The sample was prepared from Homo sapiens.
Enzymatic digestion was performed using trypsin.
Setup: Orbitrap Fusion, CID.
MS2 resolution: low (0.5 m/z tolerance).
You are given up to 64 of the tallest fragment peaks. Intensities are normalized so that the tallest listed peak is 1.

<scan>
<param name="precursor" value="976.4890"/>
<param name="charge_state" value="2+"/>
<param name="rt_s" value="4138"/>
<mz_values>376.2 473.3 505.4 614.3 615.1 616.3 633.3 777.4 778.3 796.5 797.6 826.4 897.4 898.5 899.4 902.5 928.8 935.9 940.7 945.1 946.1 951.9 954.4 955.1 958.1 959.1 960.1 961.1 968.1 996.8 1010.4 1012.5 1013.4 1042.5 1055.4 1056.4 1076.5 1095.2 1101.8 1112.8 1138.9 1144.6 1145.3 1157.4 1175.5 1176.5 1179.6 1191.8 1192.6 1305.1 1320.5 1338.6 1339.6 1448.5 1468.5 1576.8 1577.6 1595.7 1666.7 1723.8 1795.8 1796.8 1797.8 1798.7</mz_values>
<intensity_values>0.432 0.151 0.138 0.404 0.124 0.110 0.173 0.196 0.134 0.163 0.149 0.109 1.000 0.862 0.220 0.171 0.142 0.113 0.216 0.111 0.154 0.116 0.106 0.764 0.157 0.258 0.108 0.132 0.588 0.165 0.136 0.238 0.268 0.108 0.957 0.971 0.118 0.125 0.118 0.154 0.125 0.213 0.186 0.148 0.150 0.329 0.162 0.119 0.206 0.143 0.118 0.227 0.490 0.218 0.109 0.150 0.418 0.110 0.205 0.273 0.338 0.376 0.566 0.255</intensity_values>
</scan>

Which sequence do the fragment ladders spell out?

Precursor m/z = 976.4890, charge = 2+, neutral mass = 1950.963 Da.

y fragments, read from the C-terminus, starting with one water and one proton (19.018):
y1 376.2: +357.2 = K(+229.16)
y2 505.4: +129.2 = E
y3 633.3: +127.9 = Q
y4 796.5: +163.2 = Y
y5 897.4: +100.9 = T
y6 1012.5: +115.1 = D
y7 1175.5: +163.0 = Y
y8 1338.6: +163.1 = Y
Step from the final y ion to the whole peptide (MH+): 613.4 = a gap, left open

In the b series, reading runs from the N-terminus and begins at a proton (1.007):
b? 614.3: +613.3 = a gap, left open
b? 777.4: +163.1 = Y
b? 1055.4: +278.0 = a gap, perhaps D + Y, or F + M, or M + M(+15.99)
b? 1576.8: +521.4 = a gap, left open
MH+ - H2O - last b ion: 357.2 = K(+229.16)

Together the steps give {613.3}YYDTYQEK(tmt), with each open stretch written as its mass.

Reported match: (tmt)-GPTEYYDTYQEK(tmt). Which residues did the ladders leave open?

613.3: (tmt)-GPTE, 613.327 by calculation
Calculated mass 1950.962 Da; observed 1950.963 Da.

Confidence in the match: 0.99
Explained peaks:
mz,ion
376.2,y1
505.4,y2
614.3,b4
633.3,y3
777.4,b5
796.5,y4
897.4,y5
1012.5,y6
1055.4,b7
1175.5,y7
1338.6,y8
1576.8,b11